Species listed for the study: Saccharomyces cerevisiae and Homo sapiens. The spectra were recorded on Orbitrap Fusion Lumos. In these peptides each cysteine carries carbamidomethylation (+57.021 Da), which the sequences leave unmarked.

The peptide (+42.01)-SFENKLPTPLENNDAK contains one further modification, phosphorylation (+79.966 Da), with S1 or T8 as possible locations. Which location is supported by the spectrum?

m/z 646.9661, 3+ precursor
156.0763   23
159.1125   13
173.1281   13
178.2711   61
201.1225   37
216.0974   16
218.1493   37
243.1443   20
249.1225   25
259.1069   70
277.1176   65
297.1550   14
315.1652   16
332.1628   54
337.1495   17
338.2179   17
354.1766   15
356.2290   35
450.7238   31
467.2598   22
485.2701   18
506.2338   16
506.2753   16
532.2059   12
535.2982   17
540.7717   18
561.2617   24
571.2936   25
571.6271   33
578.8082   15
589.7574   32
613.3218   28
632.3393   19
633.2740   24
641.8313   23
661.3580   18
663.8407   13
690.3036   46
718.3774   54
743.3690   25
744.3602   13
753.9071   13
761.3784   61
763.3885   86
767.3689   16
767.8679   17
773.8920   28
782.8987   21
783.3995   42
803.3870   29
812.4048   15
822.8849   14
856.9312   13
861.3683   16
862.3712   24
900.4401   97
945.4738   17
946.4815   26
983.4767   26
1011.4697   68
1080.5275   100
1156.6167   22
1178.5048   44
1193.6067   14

T8, not S1, is consistent with b2+ at 277.1176, b6+ at 761.3784 and y10+ at 1178.5048. T8 carries the modification: (+42.01)-SFENKLPT(+79.97)PLENNDAK.

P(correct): 0.99
Ions assigned: y2-NH3+ (201.1225) | y2+ (218.1493) | int. NK (243.1443) | a2+ (249.1225) | b2-H2O+ (259.1069) | b2+ (277.1176) | y3-H2O+ (315.1652) | int. NKL (356.2290) | y8++ (450.7238) | int. ENKL (485.2701) | y10-H3PO4++ (540.7717) | y5+ (561.2617) | y10++ (589.7574) | y12-H3PO4++ (661.3580) | y6+ (690.3036) | y13-H3PO4++ (718.3774) | b6-H2O+ (743.3690) | b6-NH3+ (744.3602) | b6+ (761.3784) | y13++ (767.3689) | y13++ iso1 (767.8679) | y14-H3PO4++ (782.8987) | y7+ (803.3870) | y14-H2O++ (822.8849) | b14++ (861.3683) | y8+ (900.4401) | y9-H3PO4+ (983.4767) | y10-H3PO4+ (1080.5275) | y10+ (1178.5048) | y11-H3PO4+ (1193.6067)